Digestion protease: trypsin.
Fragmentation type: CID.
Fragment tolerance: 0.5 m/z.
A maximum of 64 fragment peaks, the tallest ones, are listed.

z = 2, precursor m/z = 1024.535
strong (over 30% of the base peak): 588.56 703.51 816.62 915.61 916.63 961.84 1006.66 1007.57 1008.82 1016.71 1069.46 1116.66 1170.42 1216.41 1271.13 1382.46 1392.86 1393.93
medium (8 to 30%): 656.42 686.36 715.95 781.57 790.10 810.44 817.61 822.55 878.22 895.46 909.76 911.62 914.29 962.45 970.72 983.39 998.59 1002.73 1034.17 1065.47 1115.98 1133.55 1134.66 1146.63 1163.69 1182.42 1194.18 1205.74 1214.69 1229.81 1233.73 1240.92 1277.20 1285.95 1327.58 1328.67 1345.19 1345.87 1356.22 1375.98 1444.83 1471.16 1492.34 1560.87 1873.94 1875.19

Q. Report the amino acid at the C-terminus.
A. R (arginine).

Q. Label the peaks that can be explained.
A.
y5 588.56
y6 703.51
y7 816.62
y8 915.61
y9 1016.71
y11 1229.81
y12 1392.86
b6 656.42
b10 1133.55
b12 1345.87
b17 1873.94
b10-NH3 1116.66
b11-H2O 1214.69
y7 M+1 817.61

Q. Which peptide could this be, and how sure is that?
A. NEVEALYNVTVIDVNTVR (confidence 99%)

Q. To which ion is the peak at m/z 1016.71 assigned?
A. mz=1016.71; ion=y9; description=the last 9 residues (TVIDVNTVR), charge 1+

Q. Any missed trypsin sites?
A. There are none.

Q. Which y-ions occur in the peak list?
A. y5, y6, y7, y8, y9, y11 and y12.

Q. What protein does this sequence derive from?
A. Large ribosomal subunit protein uL23 (rplW, A0A1M7M5T6, Xylanibacter ruminicola), residues 56 to 73.